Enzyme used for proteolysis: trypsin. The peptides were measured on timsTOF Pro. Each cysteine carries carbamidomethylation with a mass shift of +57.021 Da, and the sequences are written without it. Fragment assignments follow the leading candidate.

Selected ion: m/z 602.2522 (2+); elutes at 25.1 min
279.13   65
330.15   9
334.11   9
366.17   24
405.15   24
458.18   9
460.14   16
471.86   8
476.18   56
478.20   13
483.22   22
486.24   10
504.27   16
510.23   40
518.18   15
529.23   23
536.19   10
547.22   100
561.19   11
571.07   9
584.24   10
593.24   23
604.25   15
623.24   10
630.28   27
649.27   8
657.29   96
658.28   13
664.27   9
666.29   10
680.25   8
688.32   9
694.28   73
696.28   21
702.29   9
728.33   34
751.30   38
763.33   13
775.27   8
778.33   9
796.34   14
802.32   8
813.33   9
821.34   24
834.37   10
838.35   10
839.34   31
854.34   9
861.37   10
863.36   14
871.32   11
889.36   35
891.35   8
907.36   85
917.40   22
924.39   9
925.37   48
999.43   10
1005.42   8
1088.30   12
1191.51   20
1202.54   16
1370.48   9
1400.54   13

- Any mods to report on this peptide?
  Yes - oxidation on M3.

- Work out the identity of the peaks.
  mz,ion
279.13,y2
657.29,y6
728.33,y7
334.11,b3
476.18,b5
547.22,b6
694.28,b7
751.30,b8
838.35,b9
925.37,b10
999.43,y10-H2O
483.22,b6-CH4SO
861.37,b10-CH4SO
907.36,b10-H2O
666.29,a7
593.24,precursor-H2O 2+

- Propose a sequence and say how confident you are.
  1) ADM[+15.9949]AAAFGSSPY [firm]

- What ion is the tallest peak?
  The peak at m/z 547.22 is the ion b6, which here means the first 6 residues (ADMAAA), charge 1+.

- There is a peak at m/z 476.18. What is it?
  mz=476.18; ion=b5; description=the first 5 residues (ADMAA), charge 1+